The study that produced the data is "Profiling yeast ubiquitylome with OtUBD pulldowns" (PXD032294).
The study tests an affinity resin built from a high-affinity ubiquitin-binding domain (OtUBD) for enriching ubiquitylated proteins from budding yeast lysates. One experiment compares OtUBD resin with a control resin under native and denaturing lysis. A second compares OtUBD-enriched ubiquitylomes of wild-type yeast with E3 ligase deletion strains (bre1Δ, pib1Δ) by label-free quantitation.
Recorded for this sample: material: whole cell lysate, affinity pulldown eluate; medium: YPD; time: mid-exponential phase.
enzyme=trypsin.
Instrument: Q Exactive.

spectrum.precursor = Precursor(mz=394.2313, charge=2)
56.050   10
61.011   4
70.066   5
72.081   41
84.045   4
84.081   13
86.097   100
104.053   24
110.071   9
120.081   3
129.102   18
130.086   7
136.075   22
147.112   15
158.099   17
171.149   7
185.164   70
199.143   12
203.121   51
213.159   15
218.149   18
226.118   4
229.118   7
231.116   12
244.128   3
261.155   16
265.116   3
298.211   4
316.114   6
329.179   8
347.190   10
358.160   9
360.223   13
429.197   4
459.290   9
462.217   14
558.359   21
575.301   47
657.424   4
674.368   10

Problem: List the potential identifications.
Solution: LVIDEAK
How sure: near certain, 99%

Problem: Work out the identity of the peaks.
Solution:
  72.081 imm. V
  84.045 imm. E-H2O
  84.081 imm. K-NH3
  86.097 imm. L/I
  129.102 y1-H2O
  130.086 y1-NH3
  147.112 y1
  185.164 a2
  213.159 b2
  218.149 y2
  229.118 int. ID
  316.114 int. DEA
  329.179 y3-H2O
  347.190 y3
  358.160 int. IDE
  429.197 int. IDEA
  462.217 y4
  575.301 y5
  674.368 y6
Likely also present: MVVVVNK (2+), giving b2 231.116, y2 261.155, y3 360.223, y4 459.290, y5 558.359, y6 657.424